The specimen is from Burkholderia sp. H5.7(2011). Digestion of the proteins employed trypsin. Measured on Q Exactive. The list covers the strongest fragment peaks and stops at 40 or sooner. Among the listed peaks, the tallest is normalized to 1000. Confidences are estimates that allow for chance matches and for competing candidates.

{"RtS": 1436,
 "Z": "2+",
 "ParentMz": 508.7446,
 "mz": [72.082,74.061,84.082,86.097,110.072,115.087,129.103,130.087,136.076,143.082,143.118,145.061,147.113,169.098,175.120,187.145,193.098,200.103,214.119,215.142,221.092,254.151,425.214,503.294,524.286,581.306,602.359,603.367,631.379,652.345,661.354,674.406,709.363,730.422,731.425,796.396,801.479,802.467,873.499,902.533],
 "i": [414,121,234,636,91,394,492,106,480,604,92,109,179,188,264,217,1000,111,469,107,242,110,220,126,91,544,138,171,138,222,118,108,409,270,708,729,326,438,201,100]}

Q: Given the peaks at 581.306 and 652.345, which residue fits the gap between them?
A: For a gap of 71.039, the match is alanine (A), with residue mass 71.037.

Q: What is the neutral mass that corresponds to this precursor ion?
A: Applying (m/z − 1.00728) × 2 yields 1015.475 Da.

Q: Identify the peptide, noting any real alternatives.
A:
* GYSGAGVYSR - secure, 99%

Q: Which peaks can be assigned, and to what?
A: 72.082 = imm. V; 136.076 = imm. Y; 175.120 = y1; 193.098 = a2; 221.092 = b2; 425.214 = y3; 524.286 = y4; 581.306 = y5; 652.345 = y6; 709.363 = y7; 796.396 = y8
Another precursor seems to contribute: AAAAGAVNTLR, 2+, precursor 507.79. Ions: 143.082 = b2; 214.119 = b3; 503.294 = y4; 602.359 = y5; 730.422 = y7